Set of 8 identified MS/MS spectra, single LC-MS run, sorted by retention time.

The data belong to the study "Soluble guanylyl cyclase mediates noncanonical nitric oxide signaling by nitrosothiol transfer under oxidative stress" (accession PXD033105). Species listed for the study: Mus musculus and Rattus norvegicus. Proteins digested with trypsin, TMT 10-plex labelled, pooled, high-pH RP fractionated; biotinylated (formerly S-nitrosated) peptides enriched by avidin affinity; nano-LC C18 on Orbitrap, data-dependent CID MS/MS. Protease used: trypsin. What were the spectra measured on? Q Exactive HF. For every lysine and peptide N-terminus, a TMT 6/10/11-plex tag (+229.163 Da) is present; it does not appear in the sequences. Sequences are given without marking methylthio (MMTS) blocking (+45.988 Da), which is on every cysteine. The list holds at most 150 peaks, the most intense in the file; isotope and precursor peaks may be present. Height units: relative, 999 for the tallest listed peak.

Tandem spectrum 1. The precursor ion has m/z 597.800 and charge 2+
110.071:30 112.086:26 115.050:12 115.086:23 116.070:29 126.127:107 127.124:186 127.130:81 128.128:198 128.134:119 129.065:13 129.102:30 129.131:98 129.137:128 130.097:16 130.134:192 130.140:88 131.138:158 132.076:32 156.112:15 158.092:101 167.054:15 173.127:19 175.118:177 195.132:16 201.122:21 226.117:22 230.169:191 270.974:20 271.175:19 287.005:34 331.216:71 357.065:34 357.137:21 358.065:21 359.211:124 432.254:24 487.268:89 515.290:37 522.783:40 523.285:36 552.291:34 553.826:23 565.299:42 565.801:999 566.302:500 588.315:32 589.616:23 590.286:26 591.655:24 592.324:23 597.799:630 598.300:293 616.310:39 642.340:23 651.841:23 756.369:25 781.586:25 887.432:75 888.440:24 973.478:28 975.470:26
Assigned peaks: 175.118 (y1), 432.254 (y4), 359.211 (b1), 487.268 (b2), 616.310 (b3), 158.092 (y1-NH3), 271.175 (y2-NH3), 515.290 (y5-CH4SO), 756.369 (b5-CH4SO), 331.216 (a1), 588.315 (a3), 565.801 (precursor-CH4SO^2+), 597.799 (precursor^2+), 112.086 (imm(R-NH3)), 230.169 (intact tag), 126.127 (tag reporter), 127.124 (tag reporter), 127.130 (tag reporter), 128.128 (tag reporter), 128.134 (tag reporter), 129.131 (tag reporter), 129.137 (tag reporter), 130.134 (tag reporter), 130.140 (tag reporter), 131.138 (tag reporter), 566.302 (precursor-CH4SO^2+ isotope), 598.300 (precursor^2+ isotope)
Best candidate: EQEM(+15.99)GSLR
How sure: near certain
PTMs: oxidation on M4
Molecular formula: C45[13C]4H84N13[15N]O18S

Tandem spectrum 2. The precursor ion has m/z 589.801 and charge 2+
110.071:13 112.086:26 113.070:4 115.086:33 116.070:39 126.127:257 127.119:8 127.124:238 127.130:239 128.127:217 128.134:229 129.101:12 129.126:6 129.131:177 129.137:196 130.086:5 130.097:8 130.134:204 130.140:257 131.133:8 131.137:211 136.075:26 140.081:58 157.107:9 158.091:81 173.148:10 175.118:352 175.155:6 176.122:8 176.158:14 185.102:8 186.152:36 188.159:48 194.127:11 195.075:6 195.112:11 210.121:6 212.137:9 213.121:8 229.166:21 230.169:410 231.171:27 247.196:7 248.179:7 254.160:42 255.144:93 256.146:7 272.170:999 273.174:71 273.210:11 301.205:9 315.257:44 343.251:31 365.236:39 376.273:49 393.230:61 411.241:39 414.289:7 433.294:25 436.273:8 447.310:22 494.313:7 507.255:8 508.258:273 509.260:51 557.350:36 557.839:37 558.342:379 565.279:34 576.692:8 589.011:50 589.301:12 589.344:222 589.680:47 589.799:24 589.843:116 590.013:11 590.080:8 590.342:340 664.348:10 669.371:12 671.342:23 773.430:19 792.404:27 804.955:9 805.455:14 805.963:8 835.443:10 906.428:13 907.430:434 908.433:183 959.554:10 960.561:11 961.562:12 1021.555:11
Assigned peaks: 175.118 (y1), 272.170 (y2), 671.342 (y6), 393.230 (b1), 508.258 (b2), 565.279 (b3), 664.348 (b4), 792.404 (b5), 907.430 (b6), 157.107 (y1-H2O), 158.091 (y1-NH3), 254.160 (y2-H2O), 255.144 (y2-NH3), 365.236 (a1), 589.799 (precursor^2+), 112.086 (imm(R-NH3)), 136.075 (imm(Y)), 230.169 (intact tag), 126.127 (tag reporter), 127.119 (tag reporter), 127.124 (tag reporter), 127.130 (tag reporter), 128.127 (tag reporter), 128.134 (tag reporter), 129.126 (tag reporter), 129.131 (tag reporter), 129.137 (tag reporter), 130.134 (tag reporter), 130.140 (tag reporter), 131.133 (tag reporter), 131.137 (tag reporter), 176.122 (y1 isotope), 231.171 (intact tag isotope), 256.146 (y2-NH3 isotope), 273.174 (y2 isotope), 509.260 (b2 isotope), 908.433 (b6 isotope)
Best candidate: YDGVQDPR
How sure: near certain
PTMs: only the fixed ones
Molecular formula: C48[13C]4H80N13[15N]O17

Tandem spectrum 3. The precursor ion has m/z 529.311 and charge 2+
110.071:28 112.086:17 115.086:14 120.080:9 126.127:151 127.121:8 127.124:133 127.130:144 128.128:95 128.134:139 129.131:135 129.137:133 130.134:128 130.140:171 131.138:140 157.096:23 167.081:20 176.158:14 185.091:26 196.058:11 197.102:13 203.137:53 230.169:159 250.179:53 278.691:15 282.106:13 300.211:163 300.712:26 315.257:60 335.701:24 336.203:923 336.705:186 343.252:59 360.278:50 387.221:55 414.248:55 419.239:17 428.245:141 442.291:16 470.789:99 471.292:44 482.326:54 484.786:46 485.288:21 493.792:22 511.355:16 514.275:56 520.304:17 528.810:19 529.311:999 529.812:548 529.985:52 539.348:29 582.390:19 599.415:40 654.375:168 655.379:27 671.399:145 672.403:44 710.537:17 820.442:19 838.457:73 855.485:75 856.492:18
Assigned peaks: 203.137 (y2), 387.221 (y4), 343.252 (b1), 671.399 (b4), 336.203 (b4^2+), 855.485 (b6), 428.245 (b6^2+), 484.786 (b7^2+), 482.326 (b2-NH3), 539.348 (b3-NH3), 654.375 (b4-NH3), 838.457 (b6-NH3), 419.239 (b6-H2O^2+), 315.257 (a1), 520.304 (precursor-H2O^2+), 529.311 (precursor^2+), 157.096 (PS-CO internal), 167.081 (PS-H2O internal), 185.091 (PS internal), 112.086 (imm(R-NH3)), 230.169 (intact tag), 126.127 (tag reporter), 127.121 (tag reporter), 127.124 (tag reporter), 127.130 (tag reporter), 128.128 (tag reporter), 128.134 (tag reporter), 129.131 (tag reporter), 129.137 (tag reporter), 130.134 (tag reporter), 130.140 (tag reporter), 131.138 (tag reporter), 336.705 (b4^2+ isotope), 485.288 (b7^2+ isotope), 529.812 (precursor^2+ isotope), 655.379 (b4-NH3 isotope), 672.403 (b4 isotope), 856.492 (b6 isotope)
Best candidate: LRGDPSIA
How sure: very likely
PTMs: only the fixed ones
Molecular formula: C43[13C]4H81N12[15N]O14

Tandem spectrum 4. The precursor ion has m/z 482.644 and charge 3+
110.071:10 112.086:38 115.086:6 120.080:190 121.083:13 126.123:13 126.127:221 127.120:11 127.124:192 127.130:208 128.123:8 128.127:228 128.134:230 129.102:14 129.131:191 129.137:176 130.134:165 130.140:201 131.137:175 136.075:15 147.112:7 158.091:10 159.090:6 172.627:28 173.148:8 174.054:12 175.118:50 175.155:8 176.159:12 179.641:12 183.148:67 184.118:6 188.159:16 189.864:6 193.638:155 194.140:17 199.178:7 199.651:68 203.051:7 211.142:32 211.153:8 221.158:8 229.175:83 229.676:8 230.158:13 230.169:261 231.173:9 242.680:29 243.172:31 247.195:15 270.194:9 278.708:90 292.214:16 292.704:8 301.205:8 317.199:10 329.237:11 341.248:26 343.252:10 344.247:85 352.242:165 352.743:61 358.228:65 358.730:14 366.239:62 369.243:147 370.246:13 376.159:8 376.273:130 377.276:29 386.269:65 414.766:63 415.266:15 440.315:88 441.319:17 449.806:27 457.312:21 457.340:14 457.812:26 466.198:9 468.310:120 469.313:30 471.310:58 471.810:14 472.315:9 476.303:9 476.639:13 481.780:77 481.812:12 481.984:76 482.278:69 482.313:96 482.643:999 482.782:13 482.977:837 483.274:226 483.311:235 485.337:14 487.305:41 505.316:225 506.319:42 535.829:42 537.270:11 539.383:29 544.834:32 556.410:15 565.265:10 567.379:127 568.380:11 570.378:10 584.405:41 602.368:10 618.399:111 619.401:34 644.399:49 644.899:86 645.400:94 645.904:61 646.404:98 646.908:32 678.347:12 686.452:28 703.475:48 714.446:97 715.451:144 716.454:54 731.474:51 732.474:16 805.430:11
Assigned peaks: 376.273 (y1), 505.316 (y2), 618.399 (y3), 715.451 (y4), 358.228 (y4^2+), 386.269 (b1), 193.638 (b1^2+), 485.337 (b2), 243.172 (b2^2+), 584.405 (b3), 292.704 (b3^2+), 731.474 (b4), 366.239 (b4^2+), 414.766 (b5^2+), 471.310 (b6^2+), 535.829 (b7^2+), 487.305 (y2-H2O), 468.310 (b2-NH3), 567.379 (b3-NH3), 714.446 (b4-NH3), 457.340 (a2), 556.410 (a3), 703.475 (a4), 476.639 (precursor-H2O^3+), 482.643 (precursor^3+), 183.148 (PL-CO internal), 211.142 (PL internal), 112.086 (imm(R-NH3)), 120.080 (imm(F)), 230.169 (intact tag), 126.123 (tag reporter), 126.127 (tag reporter), 127.120 (tag reporter), 127.124 (tag reporter), 127.130 (tag reporter), 128.123 (tag reporter), 128.127 (tag reporter), 128.134 (tag reporter), 129.131 (tag reporter), 129.137 (tag reporter), 130.134 (tag reporter), 130.140 (tag reporter), 131.137 (tag reporter), 121.083 (imm(F) isotope), 194.140 (b1^2+ isotope), 231.173 (intact tag isotope), 358.730 (y4^2+ isotope), 377.276 (y1 isotope), 415.266 (b5^2+ isotope), 469.313 (b2-NH3 isotope), 471.810 (b6^2+ isotope), 472.315 (b6^2+ 2nd isotope), 482.977 (precursor^3+ isotope), 483.311 (precursor^3+ 2nd isotope), 506.319 (y2 isotope), 568.380 (b3-NH3 isotope), 619.401 (y3 isotope), 716.454 (y4 isotope), 732.474 (b4 isotope)
Best candidate: RVVFPLEK
How sure: near certain
PTMs: only the fixed ones
Molecular formula: C63[13C]8H118N14[15N]2O15

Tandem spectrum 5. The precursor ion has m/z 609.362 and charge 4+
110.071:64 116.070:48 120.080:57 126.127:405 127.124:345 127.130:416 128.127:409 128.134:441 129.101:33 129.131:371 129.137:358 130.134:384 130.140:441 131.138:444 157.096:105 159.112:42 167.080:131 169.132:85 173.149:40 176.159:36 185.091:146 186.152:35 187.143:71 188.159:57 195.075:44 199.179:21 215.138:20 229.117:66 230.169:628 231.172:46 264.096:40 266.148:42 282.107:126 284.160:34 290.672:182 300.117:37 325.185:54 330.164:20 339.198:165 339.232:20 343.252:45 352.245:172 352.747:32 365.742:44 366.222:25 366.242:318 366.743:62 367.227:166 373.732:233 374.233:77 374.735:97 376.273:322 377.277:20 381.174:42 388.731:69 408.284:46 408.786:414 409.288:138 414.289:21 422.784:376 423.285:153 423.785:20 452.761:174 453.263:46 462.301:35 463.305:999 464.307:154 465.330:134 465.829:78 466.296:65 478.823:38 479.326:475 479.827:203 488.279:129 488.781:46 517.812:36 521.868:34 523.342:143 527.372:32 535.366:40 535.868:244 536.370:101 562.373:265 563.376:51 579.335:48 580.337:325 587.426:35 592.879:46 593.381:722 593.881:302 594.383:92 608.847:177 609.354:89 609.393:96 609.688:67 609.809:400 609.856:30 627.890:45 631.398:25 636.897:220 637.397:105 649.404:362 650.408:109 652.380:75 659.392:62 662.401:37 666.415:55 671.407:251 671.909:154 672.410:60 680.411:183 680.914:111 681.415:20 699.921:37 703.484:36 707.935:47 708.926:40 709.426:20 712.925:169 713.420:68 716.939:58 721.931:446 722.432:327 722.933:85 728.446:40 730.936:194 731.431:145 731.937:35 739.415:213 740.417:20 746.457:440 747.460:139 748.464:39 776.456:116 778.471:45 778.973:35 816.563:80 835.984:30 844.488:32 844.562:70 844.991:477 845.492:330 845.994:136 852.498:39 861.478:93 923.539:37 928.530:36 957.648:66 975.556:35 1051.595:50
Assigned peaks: 376.273 (y1), 463.305 (y2), 562.373 (y3), 649.404 (y4), 746.457 (y5), 373.732 (y5^2+), 861.478 (y6), 587.426 (b1), 366.242 (b3^2+), 844.562 (b4), 422.784 (b4^2+), 957.648 (b5), 479.326 (b5^2+), 535.868 (b6^2+), 593.381 (b7^2+), 636.897 (b8^2+), 680.411 (b9^2+), 730.936 (b10^2+), 844.991 (b12^2+), 631.398 (y4-H2O), 728.446 (y5-H2O), 627.890 (b8-H2O^2+), 671.407 (b9-H2O^2+), 721.931 (b10-H2O^2+), 778.471 (b11-H2O^2+), 835.984 (b12-H2O^2+), 703.484 (a3), 816.563 (a4), 157.096 (PS-CO internal), 167.080 (PS-H2O internal), 185.091 (PS internal), 187.143 (TI-CO internal), 215.138 (TI internal), 229.117 (ID internal), 266.148 (PSV-H2O internal), 282.107 (DPS-H2O internal), 284.160 (PSV internal), 300.117 (DPS internal), 330.164 (TID internal), 230.169 (intact tag), 126.127 (tag reporter), 127.124 (tag reporter), 127.130 (tag reporter), 128.127 (tag reporter), 128.134 (tag reporter), 129.131 (tag reporter), 129.137 (tag reporter), 130.134 (tag reporter), 130.140 (tag reporter), 131.138 (tag reporter), 231.172 (intact tag isotope), 366.743 (b3^2+ isotope), 374.233 (y5^2+ isotope), 377.277 (y1 isotope), 423.285 (b4^2+ isotope), 423.785 (b4^2+ 2nd isotope), 464.307 (y2 isotope), 479.827 (b5^2+ isotope), 536.370 (b6^2+ isotope), 563.376 (y3 isotope), 593.881 (b7^2+ isotope), 594.383 (b7^2+ 2nd isotope), 637.397 (b8^2+ isotope), 650.408 (y4 isotope), 671.909 (b9-H2O^2+ isotope), 672.410 (b9-H2O^2+ 2nd isotope), 680.914 (b9^2+ isotope), 681.415 (b9^2+ 2nd isotope), 722.432 (b10-H2O^2+ isotope), 722.933 (b10-H2O^2+ 2nd isotope), 747.460 (y5 isotope), 748.464 (y5 2nd isotope), 778.973 (b11-H2O^2+ isotope), 845.492 (b12^2+ isotope), 845.994 (b12^2+ 2nd isotope)
Best candidate: KGSLLIDSSTIDPSVSK
How sure: near certain
PTMs: only the fixed ones
Molecular formula: C99[13C]12H191N22[15N]3O34

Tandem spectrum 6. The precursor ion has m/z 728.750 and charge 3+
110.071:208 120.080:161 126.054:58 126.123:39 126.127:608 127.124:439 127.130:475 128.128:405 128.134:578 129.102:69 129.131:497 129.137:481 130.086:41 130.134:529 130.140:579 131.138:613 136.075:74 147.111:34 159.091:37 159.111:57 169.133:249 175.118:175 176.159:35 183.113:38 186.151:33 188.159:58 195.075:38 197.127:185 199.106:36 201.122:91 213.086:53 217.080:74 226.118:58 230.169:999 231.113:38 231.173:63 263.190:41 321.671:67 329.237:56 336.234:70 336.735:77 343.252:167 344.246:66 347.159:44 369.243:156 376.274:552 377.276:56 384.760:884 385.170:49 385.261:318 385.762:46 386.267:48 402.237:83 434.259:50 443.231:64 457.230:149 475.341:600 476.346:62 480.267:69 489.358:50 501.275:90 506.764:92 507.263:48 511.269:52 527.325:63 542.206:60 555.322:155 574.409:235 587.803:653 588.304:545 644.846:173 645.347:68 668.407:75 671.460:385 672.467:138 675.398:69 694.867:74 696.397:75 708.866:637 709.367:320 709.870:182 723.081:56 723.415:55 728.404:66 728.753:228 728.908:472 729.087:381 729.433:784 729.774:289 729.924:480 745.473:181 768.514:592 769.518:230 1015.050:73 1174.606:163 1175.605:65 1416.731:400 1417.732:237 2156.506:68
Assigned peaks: 376.274 (y1), 475.341 (y2), 574.409 (y3), 671.460 (y4), 336.234 (y4^2+), 768.514 (y5), 384.760 (y5^2+), 1174.606 (b8), 587.803 (b8^2+), 1416.731 (b10), 708.866 (b10^2+), 555.322 (b2-NH3), 668.407 (b3-NH3), 728.753 (precursor^3+), 169.133 (PV-CO internal), 197.127 (PV internal), 217.080 (SE internal), 159.091 (imm(W)), 230.169 (intact tag), 126.123 (tag reporter), 126.127 (tag reporter), 127.124 (tag reporter), 127.130 (tag reporter), 128.128 (tag reporter), 128.134 (tag reporter), 129.131 (tag reporter), 129.137 (tag reporter), 130.134 (tag reporter), 130.140 (tag reporter), 131.138 (tag reporter), 231.173 (intact tag isotope), 377.276 (y1 isotope), 385.261 (y5^2+ isotope), 385.762 (y5^2+ 2nd isotope), 476.346 (y2 isotope), 588.304 (b8^2+ isotope), 672.467 (y4 isotope), 709.367 (b10^2+ isotope), 709.870 (b10^2+ 2nd isotope), 729.087 (precursor^3+ isotope), 769.518 (y5 isotope), 1175.605 (b8 isotope), 1417.732 (b10 isotope)
Best candidate: RWIGSETDLEPPVVK
How sure: very likely
PTMs: only the fixed ones
Molecular formula: C94[13C]8H164N22[15N]2O28

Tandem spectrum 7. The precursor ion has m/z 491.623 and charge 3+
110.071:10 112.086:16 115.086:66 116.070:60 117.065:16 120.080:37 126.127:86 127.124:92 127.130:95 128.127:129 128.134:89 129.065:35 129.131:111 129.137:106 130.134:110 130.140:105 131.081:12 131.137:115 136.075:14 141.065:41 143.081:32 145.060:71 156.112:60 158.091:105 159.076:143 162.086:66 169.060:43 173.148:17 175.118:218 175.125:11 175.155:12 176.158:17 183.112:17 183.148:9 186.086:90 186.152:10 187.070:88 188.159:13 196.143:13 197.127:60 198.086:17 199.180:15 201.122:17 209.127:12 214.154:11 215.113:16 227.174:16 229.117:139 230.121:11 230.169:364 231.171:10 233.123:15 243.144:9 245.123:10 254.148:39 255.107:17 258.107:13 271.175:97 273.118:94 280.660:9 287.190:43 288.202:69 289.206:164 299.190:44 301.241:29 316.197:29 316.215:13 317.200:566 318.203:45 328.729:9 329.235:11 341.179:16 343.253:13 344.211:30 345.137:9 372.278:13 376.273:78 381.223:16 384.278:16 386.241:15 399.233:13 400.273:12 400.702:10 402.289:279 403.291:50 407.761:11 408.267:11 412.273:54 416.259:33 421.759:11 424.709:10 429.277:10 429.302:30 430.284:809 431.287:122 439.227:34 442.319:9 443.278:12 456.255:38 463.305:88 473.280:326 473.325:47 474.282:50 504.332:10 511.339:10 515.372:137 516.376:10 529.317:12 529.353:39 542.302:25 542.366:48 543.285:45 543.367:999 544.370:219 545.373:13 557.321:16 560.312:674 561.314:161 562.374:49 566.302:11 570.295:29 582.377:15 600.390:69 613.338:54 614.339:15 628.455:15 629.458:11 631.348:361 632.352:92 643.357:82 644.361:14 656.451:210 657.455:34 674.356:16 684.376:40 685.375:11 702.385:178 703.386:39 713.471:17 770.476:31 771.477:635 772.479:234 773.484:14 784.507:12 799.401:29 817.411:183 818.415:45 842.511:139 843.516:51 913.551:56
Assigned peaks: 175.118 (y1), 288.202 (y2), 416.259 (y3), 473.280 (y4), 560.312 (y5), 280.660 (y5^2+), 631.348 (y6), 702.385 (y7), 817.411 (y8), 317.200 (b1), 430.284 (b2), 543.367 (b3), 656.451 (b4), 771.477 (b5), 842.511 (b6), 913.551 (b7), 158.091 (y1-NH3), 271.175 (y2-NH3), 399.233 (y3-NH3), 456.255 (y4-NH3), 542.302 (y5-H2O), 543.285 (y5-NH3), 613.338 (y6-H2O), 684.376 (y7-H2O), 799.401 (y8-H2O), 412.273 (b2-H2O), 289.206 (a1), 402.289 (a2), 515.372 (a3), 628.455 (a4), 115.086 (AA-CO internal), 117.065 (SG-CO internal), 131.081 (AS-CO internal), 141.065 (AS-H2O internal), 143.081 (AA internal), 145.060 (SG internal), 159.076 (AS internal), 186.086 (GQ internal), 187.070 (DA internal), 199.180 (LL-CO internal), 201.122 (LD-CO internal), 227.174 (LL internal), 229.117 (LD internal), 255.107 (SGQ-H2O internal), 258.107 (DAA internal), 273.118 (SGQ internal), 345.137 (DAAS internal), 112.086 (imm(R-NH3)), 230.169 (intact tag), 126.127 (tag reporter), 127.124 (tag reporter), 127.130 (tag reporter), 128.127 (tag reporter), 128.134 (tag reporter), 129.131 (tag reporter), 129.137 (tag reporter), 130.134 (tag reporter), 130.140 (tag reporter), 131.137 (tag reporter), 230.121 (LD internal isotope), 231.171 (intact tag isotope), 318.203 (b1 isotope), 403.291 (a2 isotope), 431.287 (b2 isotope), 474.282 (y4 isotope), 516.376 (a3 isotope), 544.370 (b3 isotope), 545.373 (b3 2nd isotope), 561.314 (y5 isotope), 614.339 (y6-H2O isotope), 629.458 (a4 isotope), 632.352 (y6 isotope), 657.455 (b4 isotope), 685.375 (y7-H2O isotope), 703.386 (y7 isotope), 772.479 (b5 isotope), 773.484 (b5 2nd isotope), 818.415 (y8 isotope), 843.516 (b6 isotope)
Best candidate: SLLLDAASGQLR
How sure: near certain
PTMs: only the fixed ones
Molecular formula: C61[13C]4H114N17[15N]O20

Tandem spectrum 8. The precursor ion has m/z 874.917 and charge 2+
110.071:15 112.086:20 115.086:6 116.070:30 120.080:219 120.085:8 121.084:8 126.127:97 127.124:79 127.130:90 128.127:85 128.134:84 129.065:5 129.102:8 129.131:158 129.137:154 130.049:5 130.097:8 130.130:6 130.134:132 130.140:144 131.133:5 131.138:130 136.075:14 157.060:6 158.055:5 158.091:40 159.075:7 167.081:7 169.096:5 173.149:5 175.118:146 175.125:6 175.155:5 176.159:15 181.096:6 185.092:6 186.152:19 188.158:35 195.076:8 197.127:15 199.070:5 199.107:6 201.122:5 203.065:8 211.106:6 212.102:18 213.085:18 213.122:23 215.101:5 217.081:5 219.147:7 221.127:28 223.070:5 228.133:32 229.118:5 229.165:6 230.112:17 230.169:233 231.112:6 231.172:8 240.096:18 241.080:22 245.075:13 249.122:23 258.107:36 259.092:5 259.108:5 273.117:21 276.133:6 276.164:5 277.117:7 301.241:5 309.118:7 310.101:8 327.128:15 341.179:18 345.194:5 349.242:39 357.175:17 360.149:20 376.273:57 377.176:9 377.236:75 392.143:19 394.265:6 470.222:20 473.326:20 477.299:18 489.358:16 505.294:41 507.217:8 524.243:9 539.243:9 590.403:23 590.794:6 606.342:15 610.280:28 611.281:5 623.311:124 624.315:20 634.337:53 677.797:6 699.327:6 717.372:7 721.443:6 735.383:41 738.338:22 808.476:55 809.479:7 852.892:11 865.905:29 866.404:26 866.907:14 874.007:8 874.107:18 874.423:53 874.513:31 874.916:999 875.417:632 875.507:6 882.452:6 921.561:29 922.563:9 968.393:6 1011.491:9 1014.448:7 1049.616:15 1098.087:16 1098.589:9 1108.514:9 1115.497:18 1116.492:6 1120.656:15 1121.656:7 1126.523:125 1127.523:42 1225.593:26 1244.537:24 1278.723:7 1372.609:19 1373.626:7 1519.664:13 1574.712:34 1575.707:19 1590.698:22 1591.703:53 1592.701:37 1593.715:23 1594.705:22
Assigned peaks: 175.118 (y1), 377.176 (y3), 524.243 (y4), 623.311 (y5), 738.338 (y6), 1014.448 (y8), 1115.497 (y9), 1244.537 (y10), 377.236 (b1), 505.294 (b2), 634.337 (b3), 735.383 (b4), 882.452 (b5), 1011.491 (b6), 1126.523 (b7), 1225.593 (b8), 1574.712 (b11), 158.091 (y1-NH3), 273.117 (y2-NH3), 360.149 (y3-NH3), 507.217 (y4-NH3), 677.797 (y11-H2O^2+), 717.372 (b4-H2O), 1108.514 (b7-H2O), 349.242 (a1), 477.299 (a2), 606.342 (a3), 865.905 (precursor-H2O^2+), 874.916 (precursor^2+), 203.065 (SD internal), 215.101 (DV internal), 217.081 (ED-CO internal), 221.127 (TF-CO internal), 230.112 (QE-CO internal), 231.112 (TF-H2O internal), 240.096 (QE-H2O internal), 245.075 (ED internal), 249.122 (TF internal), 258.107 (QE internal), 259.108 (FE-H2O internal), 277.117 (FE internal), 392.143 (FED internal), 112.086 (imm(R-NH3)), 120.080 (imm(F)), 230.169 (intact tag), 126.127 (tag reporter), 127.124 (tag reporter), 127.130 (tag reporter), 128.127 (tag reporter), 128.134 (tag reporter), 129.131 (tag reporter), 129.137 (tag reporter), 130.130 (tag reporter), 130.134 (tag reporter), 130.140 (tag reporter), 131.133 (tag reporter), 131.138 (tag reporter), 121.084 (imm(F) isotope), 231.172 (intact tag isotope), 624.315 (y5 isotope), 866.404 (precursor-H2O^2+ isotope), 866.907 (precursor-H2O^2+ 2nd isotope), 875.417 (precursor^2+ isotope), 1116.492 (y9 isotope), 1127.523 (b7 isotope), 1575.707 (b11 isotope)
Best candidate: FQETFEDVFSDR
How sure: near certain
PTMs: only the fixed ones
Molecular formula: C76[13C]4H114N17[15N]O26